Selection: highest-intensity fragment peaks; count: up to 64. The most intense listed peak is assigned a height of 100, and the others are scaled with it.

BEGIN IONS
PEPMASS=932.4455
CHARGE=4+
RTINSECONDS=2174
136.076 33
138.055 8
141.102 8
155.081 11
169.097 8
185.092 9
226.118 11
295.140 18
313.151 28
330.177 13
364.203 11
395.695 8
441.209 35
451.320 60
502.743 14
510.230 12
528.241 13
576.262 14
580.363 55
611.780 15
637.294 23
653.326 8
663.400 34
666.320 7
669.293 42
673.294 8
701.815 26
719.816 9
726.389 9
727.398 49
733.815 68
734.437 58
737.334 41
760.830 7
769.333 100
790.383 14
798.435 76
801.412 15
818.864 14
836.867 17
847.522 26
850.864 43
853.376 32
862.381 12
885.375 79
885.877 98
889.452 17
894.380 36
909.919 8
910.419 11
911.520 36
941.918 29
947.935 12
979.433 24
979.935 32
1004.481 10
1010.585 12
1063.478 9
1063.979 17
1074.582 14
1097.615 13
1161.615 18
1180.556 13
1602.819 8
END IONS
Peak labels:
- 451.320: y1
- 580.363: y2
- 727.398: y3
- 364.203: y3++
- 798.435: y4
- 911.520: y5
- 1074.582: y6
- 1161.615: y7
- 801.412: y11++
- 576.262: b7++
- 611.780: b8++
- 669.293: b9++
- 733.815: b10++
- 769.333: b11++
- 850.864: b12++
- 894.380: b13++
- 979.433: b15++
- 1063.478: b17++
- 663.400: y3-CH4SO
- 734.437: y4-CH4SO
- 847.522: y5-CH4SO
- 1010.585: y6-CH4SO
- 1097.615: y7-CH4SO
- 885.375: b13-H2O++
- 941.918: b14-H2O++
- 141.102: int. PA-CO
- 155.081: int. GP
- 169.097: int. PA
- 185.092: int. PS
- 226.118: int. GPA
- 295.140: int. PSQ-H2O
- 313.151: int. PSQ
- 441.209: int. PSQQ
- 528.241: int. PSQQS
- 136.076: immonium Y
- 885.877: b13-H2O++ iso1
- 979.935: b15++ iso1
- 1063.979: b17++ iso1
Suggested sequence: [TMTpro]-NSM[Dioxidation]HVDMADEAYSIGPAPSQQSYLAM[Oxidation]EK[TMTpro]
Estimated confidence: weak, 60%
Other possibilities: [TMTpro]-NSMHVDM[Dioxidation]ADEAYSIGPAPSQQSYLAM[Oxidation]EK[TMTpro] - very weak, 25%; something unlisted - very weak, 15%
From protein: Methylcrotonoyl-CoA carboxylase subunit alpha, mitochondrial (Mccc1, Q99MR8) | Species: Mus musculus

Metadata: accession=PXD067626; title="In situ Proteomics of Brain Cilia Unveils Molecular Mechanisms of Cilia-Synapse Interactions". Organism of origin: Mus musculus. Recorded for this sample: extract: streptavidin-enriched biotinylated proteins; fraction: fraction 4. Protease for the digest: trypsin. Ions fragmented via HCD.